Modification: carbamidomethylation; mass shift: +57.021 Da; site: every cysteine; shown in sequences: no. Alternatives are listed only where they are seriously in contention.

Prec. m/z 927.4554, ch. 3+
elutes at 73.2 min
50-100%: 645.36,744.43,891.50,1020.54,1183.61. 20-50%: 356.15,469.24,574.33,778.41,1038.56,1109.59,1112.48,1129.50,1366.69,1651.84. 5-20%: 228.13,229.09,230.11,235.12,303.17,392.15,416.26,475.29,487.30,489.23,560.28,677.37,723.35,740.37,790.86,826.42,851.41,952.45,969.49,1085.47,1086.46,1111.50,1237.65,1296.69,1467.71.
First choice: QTPHLYQTCPSGNLYEFVASAIGAR (0.99)
Modifications: only the fixed ones | Elemental formula: C123H186N34O38S | Backbone bonds with an ion: 13 of 24 | Protein match: Uncharacterized protein (PTTT1_LOCUS10395, A0A8J9S234) | Position in protein: 121-145 | Protein's organism: Phaeodactylum tricornutum | Order not fixed by the main ion series: Q1-T2, P3-Y6, Q7-C9, P10-N13, G23-R25
Ion assignments: 1183.61 y11, 891.50 y9, 1020.54 y10, 645.36 y7, 744.43 y8, 574.33 y6, 356.15 int(PSGN), 1129.50 b9, 1112.48 b9-NH3, 469.24 int(PSGNL), 1651.84 y16, 790.86 b14-NH3(2+), 851.41 b7-NH3, 303.17 y3, 1296.69 y12, 740.37 b6, 487.30 y5, 235.12 int(PH), 1111.50 b9-H2O, 560.28 b5-NH3, 416.26 y4, 230.11 b2, 826.42 y16(2+), 952.45 b8-NH3, 228.13 int(NL)
Probable second peptide in the scan: TSSNVEQAFLTMASQIK, charge 2, m/z 927.97; its peaks: 475.29 y4, 489.23 b5, 677.37 y6, 778.41 y7, 1038.56 y9, 1109.59 y10, 1237.65 y11, 1366.69 y12

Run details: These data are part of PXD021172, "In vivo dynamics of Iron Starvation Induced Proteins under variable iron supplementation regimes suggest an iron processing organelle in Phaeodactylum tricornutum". This sample is of Phaeodactylum tricornutum origin. Conditions of this sample: material: cells. Proteolytic enzyme: trypsin. Instrument | Q Exactive Plus.